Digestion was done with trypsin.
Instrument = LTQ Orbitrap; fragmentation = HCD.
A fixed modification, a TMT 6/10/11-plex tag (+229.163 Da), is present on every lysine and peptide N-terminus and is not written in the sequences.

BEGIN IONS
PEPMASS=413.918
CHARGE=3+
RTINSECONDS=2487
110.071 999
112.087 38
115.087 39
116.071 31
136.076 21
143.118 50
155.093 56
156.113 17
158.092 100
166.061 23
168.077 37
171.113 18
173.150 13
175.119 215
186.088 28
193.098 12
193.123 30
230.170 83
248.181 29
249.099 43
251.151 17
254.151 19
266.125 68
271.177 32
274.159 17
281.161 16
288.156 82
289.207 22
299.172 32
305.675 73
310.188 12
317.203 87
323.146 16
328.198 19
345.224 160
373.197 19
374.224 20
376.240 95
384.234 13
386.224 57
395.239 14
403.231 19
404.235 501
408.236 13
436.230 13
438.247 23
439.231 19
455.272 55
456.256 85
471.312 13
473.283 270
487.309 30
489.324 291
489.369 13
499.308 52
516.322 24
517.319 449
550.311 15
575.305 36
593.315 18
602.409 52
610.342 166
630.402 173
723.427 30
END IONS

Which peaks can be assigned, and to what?
Imm-H (110.071), b2 (404.235), b3 (517.319), a3 (489.324), y4 (473.283), y1 (175.119), b4 (630.402), y5 (610.342), y3 (345.224), y1-17 (158.092), a2 (376.240), b1 (317.203), y4-17 (456.256), whole tag (230.170), y5(2+) (305.675), int HQ (266.125), b2-18 (386.224), y4-18 (455.272), b3-18 (499.308), a4 (602.409), int GI-28 (143.118), Imm-R-17 (112.087), int QGI (299.172), y2-17 (271.177), y6 (723.427), int QG (186.088), a1 (289.207), y3-17 (328.198), int GI (171.113), y5-17 (593.315), int IH (251.151), int HQG (323.146), b5(2+) (384.234), int IHQG (436.230)

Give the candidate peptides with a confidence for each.
SSLIHQGIR (secure, 99%)